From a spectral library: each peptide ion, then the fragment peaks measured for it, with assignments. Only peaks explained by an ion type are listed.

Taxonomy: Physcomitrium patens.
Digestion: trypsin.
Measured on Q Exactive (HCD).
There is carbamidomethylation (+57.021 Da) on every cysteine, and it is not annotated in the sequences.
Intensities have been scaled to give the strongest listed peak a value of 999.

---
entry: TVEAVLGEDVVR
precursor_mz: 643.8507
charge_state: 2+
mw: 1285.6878
ms2:
  102.055: 83  # immonium E
  173.129: 999  # a2
  175.119: 254  # y1
  183.113: 109  # b2-H2O
  201.086: 73  # internal EA
  201.123: 454  # b2
  330.165: 219  # b3
  356.230: 110  # y3-NH3
  373.258: 109  # y3
  401.202: 202  # b4
  500.269: 102  # b5
  674.348: 563  # y6
  787.433: 428  # y7
  886.495: 248  # y8
  957.537: 201  # y9
  1086.569: 355  # y10
Estimated confidence: secure, 99%